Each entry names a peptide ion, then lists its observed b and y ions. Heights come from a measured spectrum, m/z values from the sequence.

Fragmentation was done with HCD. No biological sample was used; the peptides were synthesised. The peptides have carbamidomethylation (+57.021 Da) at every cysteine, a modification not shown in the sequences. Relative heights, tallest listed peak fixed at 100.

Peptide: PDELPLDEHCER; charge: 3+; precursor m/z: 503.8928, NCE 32
m=175.119 i=14 [y1];
m=213.087 i=21 [b2];
m=301.129 i=8 [y4 2+];
m=304.162 i=3 [y2];
m=342.130 i=25 [b3];
m=365.650 i=8 [y5 2+];
m=423.164 i=6 [y6 2+];
m=455.214 i=21 [b4];
m=464.192 i=15 [y3];
m=479.706 i=8 [y7 2+];
m=528.232 i=100 [y8 2+];
m=552.266 i=4 [b5];
m=584.774 i=15 [y9 2+];
m=601.251 i=14 [y4];
m=649.296 i=3 [y10 2+];
m=706.809 i=7 [y11 2+];
m=730.294 i=13 [y5];
m=845.321 i=22 [y6];
m=958.405 i=11 [y7];
m=1055.458 i=29 [y8]

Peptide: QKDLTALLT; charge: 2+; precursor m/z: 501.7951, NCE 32
m=120.066 i=99 [y1];
m=233.150 i=100 [y2];
m=257.161 i=4 [b2];
m=293.663 i=1 [b5 2+];
m=329.182 i=18 [b6 2+];
m=346.234 i=1 [y3];
m=372.188 i=7 [b3];
m=385.724 i=20 [b7 2+];
m=417.271 i=1 [y4];
m=442.266 i=1 [b8 2+];
m=485.272 i=9 [b4];
m=518.318 i=1 [y5];
m=586.320 i=5 [b5];
m=631.403 i=4 [y6];
m=657.357 i=61 [b6];
m=770.441 i=88 [b7];
m=874.524 i=1 [y8];
m=883.525 i=6 [b8]

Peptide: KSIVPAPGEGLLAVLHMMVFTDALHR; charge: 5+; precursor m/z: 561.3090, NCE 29
m=175.119 i=7 [y1];
m=248.653 i=9 [y4 2+];
m=263.173 i=24 [b5 2+];
m=312.178 i=7 [y2];
m=356.690 i=13 [y6 2+];
m=425.262 i=8 [y3];
m=428.287 i=68 [b4];
m=496.299 i=11 [y4];
m=547.618 i=10 [y14 3+];
m=585.313 i=22 [y15 3+];
m=596.377 i=100 [b6];
m=611.326 i=26 [y5];
m=679.329 i=19 [y11 2+];
m=685.029 i=9 [y18 3+];
m=712.374 i=26 [y6];
m=735.871 i=17 [y12 2+];
m=736.387 i=67 [y20 3+];
m=785.405 i=13 [y13 2+];
m=820.924 i=26 [y14 2+];
m=859.442 i=18 [y7];
m=877.466 i=15 [y15 2+];
m=936.515 i=13 [b10]

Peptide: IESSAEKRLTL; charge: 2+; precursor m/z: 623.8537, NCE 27
m=243.134 i=59 [b2];
m=330.166 i=9 [b3];
m=459.274 i=8 [y8 2+];
m=502.335 i=10 [y4];
m=502.790 i=100 [y9 2+];
m=507.783 i=8 [b9 2+];
m=558.306 i=28 [b10 2+];
m=567.312 i=85 [y10 2+];
m=630.430 i=18 [y5];
m=759.472 i=17 [y6];
m=830.509 i=18 [y7];
m=917.541 i=22 [y8];
m=1004.573 i=88 [y9];
m=1133.616 i=15 [y10]

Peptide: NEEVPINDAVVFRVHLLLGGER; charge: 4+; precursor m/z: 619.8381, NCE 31
m=175.119 i=5 [y1];
m=244.093 i=33 [b2];
m=373.135 i=30 [b3];
m=418.204 i=5 [y4];
m=447.761 i=1 [y8 2+];
m=465.945 i=1 [y12 3+];
m=472.204 i=8 [b4];
m=522.647 i=1 [y14 3+];
m=531.289 i=8 [y5];
m=560.990 i=1 [y15 3+];
m=575.346 i=2 [y10 2+];
m=599.004 i=4 [y16 3+];
m=636.699 i=3 [y17 3+];
m=644.373 i=6 [y6];
m=648.880 i=8 [y11 2+];
m=669.050 i=100 [y18 3+];
m=698.415 i=17 [y12 2+];
m=702.072 i=12 [y19 3+];
m=747.949 i=14 [y13 2+];
m=757.457 i=3 [y7];
m=783.467 i=11 [y14 2+];
m=840.981 i=8 [y15 2+];
m=860.444 i=1 [b15 2+];
m=898.002 i=37 [y16 2+];
m=954.544 i=10 [y17 2+];
m=1003.071 i=14 [y18 2+]

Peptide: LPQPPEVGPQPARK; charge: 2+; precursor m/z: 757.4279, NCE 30
m=211.144 i=6 [b2];
m=339.203 i=11 [b3];
m=436.255 i=4 [b4];
m=471.304 i=5 [y4];
m=539.804 i=7 [y10 2+];
m=588.330 i=100 [y11 2+];
m=652.359 i=2 [y12 2+];
m=684.375 i=2 [b13 2+];
m=696.415 i=3 [y6];
m=700.886 i=20 [y13 2+];
m=753.437 i=14 [y7];
m=761.419 i=2 [b7];
m=852.505 i=5 [y8];
m=981.548 i=1 [y9];
m=1043.552 i=1 [b10];
m=1078.600 i=18 [y10];
m=1175.653 i=52 [y11];
m=1303.712 i=7 [y12]

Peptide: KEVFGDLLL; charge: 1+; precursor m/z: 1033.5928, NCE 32
m=258.145 i=16 [b2];
m=357.213 i=39 [b3];
m=504.282 i=44 [b4];
m=561.303 i=27 [b5];
m=676.330 i=92 [b6];
m=677.387 i=11 [y6];
m=789.414 i=99 [b7];
m=902.498 i=100 [b8]

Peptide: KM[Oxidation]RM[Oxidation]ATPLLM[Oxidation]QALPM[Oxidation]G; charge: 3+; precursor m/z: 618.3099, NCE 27
m=223.075 i=12 [y2];
m=320.127 i=100 [y3];
m=376.183 i=1 [b6 2+];
m=433.212 i=3 [y4];
m=481.252 i=2 [b8 2+];
m=537.794 i=4 [b9 2+];
m=611.311 i=7 [b10 2+];
m=632.307 i=1 [y6];
m=675.341 i=16 [b11 2+];
m=710.859 i=39 [b12 2+];
m=751.359 i=2 [b6];
m=767.401 i=35 [b13 2+];
m=961.496 i=1 [b8];
m=1074.580 i=2 [b9];
m=1221.615 i=1 [b10]

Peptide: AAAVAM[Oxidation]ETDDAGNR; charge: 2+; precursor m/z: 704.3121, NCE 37
m=143.081 i=48 [b2];
m=175.119 i=9 [y1];
m=214.119 i=100 [b3];
m=289.162 i=2 [y2];
m=313.187 i=16 [b4];
m=346.183 i=10 [y3];
m=384.224 i=4 [b5];
m=417.220 i=60 [y4];
m=512.704 i=2 [y9 2+];
m=531.260 i=1 [b6];
m=532.247 i=31 [y5];
m=548.222 i=1 [y10 2+];
m=647.274 i=15 [y6];
m=748.322 i=34 [y7];
m=877.365 i=38 [y8];
m=1024.400 i=12 [y9];
m=1095.437 i=21 [y10];
m=1194.505 i=2 [y11];
m=1265.543 i=1 [y12]

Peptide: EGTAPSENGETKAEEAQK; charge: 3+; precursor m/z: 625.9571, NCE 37
m=147.113 i=28 [y1];
m=187.071 i=23 [b2];
m=275.171 i=14 [y2];
m=288.119 i=30 [b3];
m=346.208 i=25 [y3];
m=359.156 i=3 [b4];
m=402.217 i=2 [y7 2+];
m=452.740 i=6 [y8 2+];
m=475.251 i=21 [y4];
m=545.772 i=7 [y10 2+];
m=602.794 i=20 [y11 2+];
m=604.294 i=19 [y5];
m=667.315 i=16 [y12 2+];
m=675.331 i=45 [y6];
m=710.831 i=54 [y13 2+];
m=759.358 i=100 [y14 2+];
m=794.876 i=10 [y15 2+];
m=803.426 i=19 [y7];
m=865.379 i=1 [b17 2+];
m=904.473 i=25 [y8];
m=1033.516 i=6 [y9];
m=1090.537 i=18 [y10];
m=1204.580 i=14 [y11];
m=1333.623 i=5 [y12];
m=1420.655 i=8 [y13]

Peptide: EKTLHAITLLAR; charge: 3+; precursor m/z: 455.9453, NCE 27
m=175.119 i=6 [y1];
m=180.124 i=1 [y3 2+];
m=236.666 i=2 [y4 2+];
m=246.156 i=11 [y2];
m=258.145 i=1 [b2];
m=287.190 i=3 [y5 2+];
m=305.171 i=7 [b5 2+];
m=340.690 i=6 [b6 2+];
m=343.732 i=2 [y6 2+];
m=359.240 i=40 [y3];
m=397.232 i=3 [b7 2+];
m=447.780 i=32 [y8 2+];
m=472.324 i=33 [y4];
m=504.322 i=5 [y9 2+];
m=554.846 i=28 [y10 2+];
m=573.372 i=100 [y5];
m=609.336 i=4 [b5];
m=618.893 i=6 [y11 2+];
m=680.373 i=7 [b6];
m=686.456 i=36 [y6];
m=757.493 i=26 [y7];
m=793.457 i=1 [b7];
m=894.552 i=3 [y8];
m=1007.588 i=1 [b9]